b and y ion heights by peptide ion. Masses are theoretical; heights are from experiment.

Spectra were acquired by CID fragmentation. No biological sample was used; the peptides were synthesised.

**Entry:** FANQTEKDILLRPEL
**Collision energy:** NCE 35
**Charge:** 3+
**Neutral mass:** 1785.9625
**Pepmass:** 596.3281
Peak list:
219.113  110 (b2)
257.653  42 (y4 2+)
261.145  41 (y2)
314.195  183 (y5 2+)
333.156  44 (b3)
358.197  1793 (y3)
370.737  1267 (y6 2+)
410.203  201 (b7 2+)
427.279  143 (y7 2+)
461.214  227 (b4)
467.717  1229 (b8 2+)
514.298  2971 (y4)
524.259  3693 (b9 2+)
562.262  112 (b5)
580.801  5214 (b10 2+)
613.361  124 (y10 2+)
627.382  7875 (y5)
637.343  2065 (b11 2+)
663.885  447 (y11 2+)
691.305  438 (b6)
715.394  9999 (b12 2+)
727.914  254 (y12 2+)
740.466  5444 (y6)
763.920  214 (b13 2+)
784.936  2673 (y13 2+)
819.400  184 (b7)
820.454  420 (y14 2+)
828.441  2369 (b14 2+)
853.551  245 (y7)
934.427  1156 (b8)
968.578  66 (y8)
1047.510  1433 (b9)
1160.595  272 (b10)
//

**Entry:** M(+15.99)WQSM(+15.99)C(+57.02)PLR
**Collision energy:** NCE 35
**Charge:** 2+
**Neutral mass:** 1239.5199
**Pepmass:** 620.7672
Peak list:
175.119  178 (y1)
273.147  12 (y4 2+)
288.203  137 (y2)
334.122  3798 (b2)
385.256  4130 (y3)
390.181  38 (y6 2+)
454.210  624 (y7 2+)
462.181  3342 (b3)
545.286  4836 (y4)
547.250  502 (y8 2+)
549.213  897 (b4)
692.322  2044 (y5)
696.248  1520 (b5)
779.354  9999 (y6)
856.279  1562 (b6)
907.412  8564 (y7)
953.331  96 (b7)
1066.416  1826 (b8)
1093.492  366 (y8)
//

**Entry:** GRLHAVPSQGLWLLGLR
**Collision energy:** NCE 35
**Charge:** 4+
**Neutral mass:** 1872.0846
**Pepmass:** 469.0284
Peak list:
155.429  16 (b4 3+)
173.116  84 (y3 2+)
175.119  85 (y1)
179.108  7 (b5 3+)
212.131  13 (b6 3+)
214.130  12 (b2)
229.658  309 (y4 2+)
268.159  73 (b5 2+)
273.493  65 (b8 3+)
286.200  731 (y5 2+)
288.203  384 (y2)
316.179  13 (b9 3+)
317.693  431 (b6 2+)
327.214  36 (b3)
335.186  354 (b10 3+)
345.224  5678 (y3)
366.219  39 (b7 2+)
372.881  1001 (b11 3+)
379.240  2021 (y6 2+)
409.735  62 (b8 2+)
434.907  4741 (b12 3+)
458.309  3593 (y4)
464.273  21 (b4)
464.292  21 (y8 2+)
473.764  73 (b9 2+)
502.275  3488 (b10 2+)
510.296  9999 (b14 3+)
516.300  35 (y14 3+)
528.322  40 (y9 2+)
529.304  958 (b15 3+)
535.310  101 (b5)
553.995  195 (y15 3+)
558.817  3838 (b11 2+)
566.998  249 (b16 3+)
571.393  1454 (y5)
620.364  159 (y11 2+)
634.378  200 (b6)
651.857  5551 (b12 2+)
708.399  3535 (b13 2+)
731.431  9 (b7)
757.472  1176 (y6)
793.452  88 (b15 2+)
818.463  8 (b8)
830.488  3 (y15 2+)
870.556  6 (y7)
927.577  14 (y8)
1003.543  2 (b10)
1116.627  4 (b11)
//

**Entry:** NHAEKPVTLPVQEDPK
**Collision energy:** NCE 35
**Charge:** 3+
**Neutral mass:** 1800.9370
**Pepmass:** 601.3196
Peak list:
244.166  2751 (y2)
252.109  545 (b2)
308.650  13 (y5 2+)
323.146  220 (b3)
339.172  35 (b6 2+)
358.185  30 (y6 2+)
359.193  89 (y3)
388.706  211 (b7 2+)
406.711  698 (y7 2+)
439.230  160 (b8 2+)
452.189  271 (b4)
463.253  91 (y8 2+)
488.235  107 (y4)
495.772  1806 (b9 2+)
513.777  30 (y9 2+)
544.298  121 (b10 2+)
563.311  350 (y10 2+)
580.284  228 (b5)
593.833  130 (b11 2+)
611.838  21 (y11 2+)
616.294  153 (y5)
657.862  222 (b12 2+)
675.885  96 (y12 2+)
677.337  54 (b6)
715.362  198 (y6)
722.383  313 (b13 2+)
740.406  274 (y13 2+)
775.925  2220 (y14 2+)
776.405  2220 (b7)
779.897  9999 (b14 2+)
812.415  3437 (y7)
828.423  43 (b15 2+)
844.454  28 (y15 2+)
877.453  176 (b8)
925.499  254 (y8)
990.537  1244 (b9)
1026.547  243 (y9)
1087.589  2 (b10)
1125.615  19 (y10)
1186.658  47 (b11)
1222.668  107 (y11)
1314.716  1 (b12)
//

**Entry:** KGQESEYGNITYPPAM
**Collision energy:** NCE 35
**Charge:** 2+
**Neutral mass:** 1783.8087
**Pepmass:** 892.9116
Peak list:
314.182  94 (b3)
318.148  316 (y3)
415.201  6137 (y4)
440.196  45 (b8 2+)
443.225  108 (b4)
497.217  80 (b9 2+)
530.257  83 (b5)
578.264  508 (y5)
604.283  54 (b11 2+)
659.299  155 (b6)
679.312  106 (y6)
685.815  14 (b12 2+)
734.341  189 (b13 2+)
782.868  184 (b14 2+)
792.396  226 (y7)
818.386  786 (b15 2+)
822.363  306 (b7)
879.384  152 (b8)
906.439  20 (y8)
963.460  114 (y9)
993.427  144 (b9)
1106.511  446 (b10)
1126.524  106 (y10)
1207.559  596 (b11)
1255.566  163 (y11)
1342.598  68 (y12)
1370.622  9999 (b12)
1467.675  59 (b13)
1471.641  67 (y13)
1599.700  10 (y14)
1656.721  18 (y15)
//

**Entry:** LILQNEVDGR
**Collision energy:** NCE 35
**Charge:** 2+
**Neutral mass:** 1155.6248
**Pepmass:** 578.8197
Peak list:
175.119  148 (y1)
227.175  2727 (b2)
232.140  1881 (y2)
288.143  45 (y5 2+)
340.259  891 (b3)
345.164  27 (y6 2+)
347.167  1717 (y3)
409.194  446 (y7 2+)
446.236  2138 (y4)
465.736  9999 (y8 2+)
468.318  948 (b4)
522.278  825 (y9 2+)
575.278  43 (y5)
582.361  85 (b5)
689.321  5385 (y6)
711.404  612 (b6)
810.472  584 (b7)
817.380  3730 (y7)
925.499  1239 (b8)
930.464  8500 (y8)
982.520  118 (b9)
1043.548  127 (y9)
//

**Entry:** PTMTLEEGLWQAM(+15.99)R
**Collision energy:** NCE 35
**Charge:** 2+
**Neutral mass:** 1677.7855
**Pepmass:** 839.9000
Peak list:
322.154  705 (y2)
330.148  454 (b3)
393.191  2301 (y3)
431.196  911 (b4)
439.221  378 (y7 2+)
521.250  4985 (y4)
544.280  1337 (b5)
568.264  67 (y9 2+)
624.806  104 (y10 2+)
673.323  2385 (b6)
675.330  152 (y11 2+)
707.329  9667 (y5)
740.850  742 (y12 2+)
791.374  143 (y13 2+)
802.365  3759 (b7)
820.413  2084 (y6)
859.387  940 (b8)
877.435  9999 (y7)
972.471  3598 (b9)
1006.477  7270 (y8)
1135.520  9989 (y9)
1158.550  3261 (b10)
1248.604  2900 (y10)
1286.609  2651 (b11)
1349.652  2402 (y11)
1357.646  1000 (b12)
1480.692  1053 (y12)
1504.681  1191 (b13)
1581.740  148 (y13)
//

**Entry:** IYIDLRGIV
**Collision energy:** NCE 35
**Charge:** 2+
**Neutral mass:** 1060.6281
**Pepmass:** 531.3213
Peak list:
231.170  275 (y2)
277.155  4299 (b2)
279.192  23 (y5 2+)
288.192  120 (y3)
387.729  222 (b6 2+)
390.239  817 (b3)
393.248  604 (y7 2+)
416.240  892 (b7 2+)
444.293  551 (y4)
472.782  5854 (b8 2+)
474.779  513 (y8 2+)
505.266  671 (b4)
557.377  992 (y5)
618.350  227 (b5)
672.404  3291 (y6)
774.451  723 (b6)
785.488  9999 (y7)
831.472  1725 (b7)
944.556  1882 (b8)
948.551  559 (y8)
//

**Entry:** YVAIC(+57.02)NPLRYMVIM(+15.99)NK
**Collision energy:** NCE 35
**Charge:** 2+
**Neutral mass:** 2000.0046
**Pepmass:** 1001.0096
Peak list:
334.176  938 (b3)
408.191  5346 (y3)
447.260  1311 (b4)
521.275  4543 (y4)
544.289  1262 (b9 2+)
592.320  679 (y9 2+)
607.291  564 (b5)
620.344  2486 (y5)
640.846  613 (y10 2+)
691.341  2135 (b11 2+)
721.334  3632 (b6)
740.876  4904 (b12 2+)
751.384  2561 (y6)
777.883  2038 (y12 2+)
797.418  9999 (b13 2+)
818.387  1070 (b7)
870.935  7275 (b14 2+)
914.447  6547 (y7)
919.478  3667 (y15 2+)
931.471  2031 (b8)
1070.549  1299 (y8)
1087.572  3742 (b9)
1183.633  726 (y9)
1250.635  1850 (b10)
1280.685  3257 (y10)
1381.676  2658 (b11)
1394.728  988 (y11)
1480.744  6718 (b12)
1554.759  613 (y12)
1593.828  4292 (b13)
1667.843  640 (y13)
1738.880  286 (y14)
1740.863  558 (b14)
1837.948  139 (y15)
1854.906  206 (b15)
//

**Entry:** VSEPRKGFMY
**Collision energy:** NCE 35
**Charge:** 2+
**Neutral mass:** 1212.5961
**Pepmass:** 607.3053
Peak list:
182.081  477 (y1)
187.108  521 (b2)
285.156  101 (b5 2+)
313.122  2125 (y2)
316.150  169 (b3)
323.157  43 (y5 2+)
349.203  43 (b6 2+)
401.207  472 (y6 2+)
413.203  49 (b4)
449.734  9276 (y7 2+)
451.248  411 (b8 2+)
460.190  218 (y3)
514.255  1710 (y8 2+)
516.768  3916 (b9 2+)
517.212  3916 (y4)
557.771  9999 (y9 2+)
569.304  518 (b5)
645.307  627 (y5)
697.399  1501 (b6)
754.421  624 (b7)
801.408  369 (y6)
898.460  8085 (y7)
901.489  2336 (b8)
1027.503  1201 (y8)
1032.530  673 (b9)
1114.535  774 (y9)
//